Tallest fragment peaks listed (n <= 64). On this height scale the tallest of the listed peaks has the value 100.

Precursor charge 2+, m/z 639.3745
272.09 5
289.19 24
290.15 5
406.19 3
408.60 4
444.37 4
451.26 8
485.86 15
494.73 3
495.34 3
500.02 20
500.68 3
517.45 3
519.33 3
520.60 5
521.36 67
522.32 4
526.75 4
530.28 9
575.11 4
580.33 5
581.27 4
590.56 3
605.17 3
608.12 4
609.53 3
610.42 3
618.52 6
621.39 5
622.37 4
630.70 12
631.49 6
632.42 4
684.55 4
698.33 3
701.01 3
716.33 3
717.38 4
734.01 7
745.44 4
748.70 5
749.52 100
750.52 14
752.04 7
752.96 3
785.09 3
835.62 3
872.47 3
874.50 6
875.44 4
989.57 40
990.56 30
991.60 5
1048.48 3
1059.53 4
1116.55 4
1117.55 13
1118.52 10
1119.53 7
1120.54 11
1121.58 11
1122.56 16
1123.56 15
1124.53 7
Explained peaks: 289.19 = y2; 872.47 = y7; 406.19 = b1; 519.33 = b2; 745.44 = b4; 874.50 = b5; 989.57 = b6; 272.09 = y2-17; 630.70 = p-18^2; 875.44 = b5+i; 990.56 = b6+i
Best hit: [TMTpro]-TIIIEDNR - 0.90
Mods: a TMTpro tag on the N-terminus | Chemical formula: C49[13C]7H97N13[15N]2O18 | Precursor error: +2.6 ppm | Share of listed intensity explained: 22% | From protein: Mitochondrial import inner membrane translocase subunit Tim21 (TIMM21, Q9BVV7) | Precursor neutral mass: 1276.734 Da

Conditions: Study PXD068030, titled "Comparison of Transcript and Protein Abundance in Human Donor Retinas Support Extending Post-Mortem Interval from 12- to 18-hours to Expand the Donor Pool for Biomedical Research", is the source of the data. Taxon: Homo sapiens. Conditions of this sample: material: retina (macular punch inferior to fovea); mixed in multiplex: post-mortem interval 12 h and 18 h, 7 donors; fraction: high pH fraction 20% acetonitrile. Cleavage enzyme: trypsin. These are CID spectra acquired on Orbitrap Eclipse. Fragments were measured at unit resolution, so match them within 0.5 m/z.